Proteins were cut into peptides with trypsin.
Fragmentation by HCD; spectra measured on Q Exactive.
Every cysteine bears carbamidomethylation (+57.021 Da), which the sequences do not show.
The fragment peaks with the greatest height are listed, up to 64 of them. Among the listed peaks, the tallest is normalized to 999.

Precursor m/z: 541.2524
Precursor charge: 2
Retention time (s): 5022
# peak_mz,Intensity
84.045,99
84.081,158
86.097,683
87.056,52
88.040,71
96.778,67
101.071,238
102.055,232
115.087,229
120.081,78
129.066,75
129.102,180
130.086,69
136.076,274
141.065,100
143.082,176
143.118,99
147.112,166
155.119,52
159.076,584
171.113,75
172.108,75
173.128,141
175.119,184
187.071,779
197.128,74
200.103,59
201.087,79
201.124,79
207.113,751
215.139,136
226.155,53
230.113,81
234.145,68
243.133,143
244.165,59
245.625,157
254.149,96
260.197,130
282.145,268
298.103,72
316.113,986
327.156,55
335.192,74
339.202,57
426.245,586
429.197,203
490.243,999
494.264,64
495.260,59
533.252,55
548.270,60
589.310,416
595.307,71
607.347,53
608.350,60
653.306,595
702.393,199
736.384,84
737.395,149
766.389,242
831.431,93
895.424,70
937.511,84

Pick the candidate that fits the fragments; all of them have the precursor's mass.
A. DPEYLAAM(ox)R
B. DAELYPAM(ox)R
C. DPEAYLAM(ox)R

(B)
Looking at matched b and y ions, we get 1 for A, 10 for B and 1 for C.

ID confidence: 0.99
Annotation: 175.119 -> y1 | 490.243 -> y4 | 245.625 -> y4²⁺ | 653.306 -> y5 | 327.156 -> y5²⁺ | 766.389 -> y6 | 895.424 -> y7 | 187.071 -> b2 | 316.113 -> b3 | 429.197 -> b4 | 426.245 -> y4-CH4SO | 589.310 -> y5-CH4SO | 702.393 -> y6-CH4SO | 831.431 -> y7-CH4SO | 298.103 -> b3-H2O | 88.040 -> a1 | 159.076 -> a2 | 201.087 -> internal AE | 215.139 -> internal EL-CO | 243.133 -> internal EL | 84.045 -> imm E-H2O | 86.097 -> imm L/I | 102.055 -> imm E | 136.076 -> imm Y